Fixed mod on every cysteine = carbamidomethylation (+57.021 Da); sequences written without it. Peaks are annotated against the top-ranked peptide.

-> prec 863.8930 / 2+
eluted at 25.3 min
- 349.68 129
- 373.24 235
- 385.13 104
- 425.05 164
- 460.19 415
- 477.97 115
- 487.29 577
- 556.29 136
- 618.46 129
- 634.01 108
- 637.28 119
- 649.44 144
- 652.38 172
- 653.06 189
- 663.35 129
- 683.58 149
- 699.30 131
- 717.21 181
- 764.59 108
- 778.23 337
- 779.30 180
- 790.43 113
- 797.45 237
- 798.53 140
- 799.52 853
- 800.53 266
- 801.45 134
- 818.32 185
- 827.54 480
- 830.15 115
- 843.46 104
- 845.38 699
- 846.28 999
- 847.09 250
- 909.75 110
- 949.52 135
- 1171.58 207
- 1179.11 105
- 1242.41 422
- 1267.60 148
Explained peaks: y3 at 373.24; y4 at 460.19; y6 at 618.46; y7 at 778.23; y10 at 1171.58; y11 at 1242.41; b6 at 556.29; b8 at 818.32; b9 at 949.52; b12 at 1267.60; a8 at 790.43; y7 13C at 779.30
Ranking:
  GVLSQAM[+31.9898]VMCASSPEK - 40%

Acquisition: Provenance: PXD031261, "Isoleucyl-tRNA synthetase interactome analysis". Sample species: Homo sapiens. The protease used was trypsin. Precursors were fragmented using CID; instrument: Orbitrap Fusion Lumos. Fragment masses are of low resolution, good to about 0.5 m/z.